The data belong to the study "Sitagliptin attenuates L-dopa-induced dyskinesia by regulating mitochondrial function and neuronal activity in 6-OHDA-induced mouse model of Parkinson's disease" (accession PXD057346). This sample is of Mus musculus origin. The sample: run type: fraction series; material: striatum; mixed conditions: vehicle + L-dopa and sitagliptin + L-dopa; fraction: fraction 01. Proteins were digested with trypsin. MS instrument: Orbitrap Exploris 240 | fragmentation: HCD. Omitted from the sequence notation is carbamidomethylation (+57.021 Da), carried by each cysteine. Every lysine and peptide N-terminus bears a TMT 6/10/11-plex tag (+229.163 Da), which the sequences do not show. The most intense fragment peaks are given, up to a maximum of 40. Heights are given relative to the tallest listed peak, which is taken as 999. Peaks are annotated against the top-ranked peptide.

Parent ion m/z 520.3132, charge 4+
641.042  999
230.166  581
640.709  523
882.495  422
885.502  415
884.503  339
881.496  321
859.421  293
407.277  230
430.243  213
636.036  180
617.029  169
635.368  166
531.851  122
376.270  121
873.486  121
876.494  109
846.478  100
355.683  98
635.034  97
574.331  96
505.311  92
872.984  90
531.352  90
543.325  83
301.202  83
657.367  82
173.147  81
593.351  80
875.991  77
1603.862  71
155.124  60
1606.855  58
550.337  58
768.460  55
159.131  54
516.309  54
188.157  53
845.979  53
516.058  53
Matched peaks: {"y1": 376.270, "y2": 505.311, "y4^3": 407.277, "y7^2": 768.460, "y8^3": 550.337, "y9^3": 593.351, "b1": 301.202, "b2": 430.243, "b3": 543.325, "b4": 657.367, "b6": 859.421, "parent-NH3^4": 516.058, "tag ion": 230.166, "parent-NH3^4 isotope": 516.309}
Rank 1: AELNSDKKEK (very high, 99%)
Modifications: only the fixed ones
Chemical formula: C80[13C]16H164N18[15N]4O27
Theoretical neutral mass: 2077.2554 Da
Precursor error: -15.3 ppm
Share of listed intensity explained: 30%
Cleavages seen: 7 of 9
Stretches of unproven order: S5-D6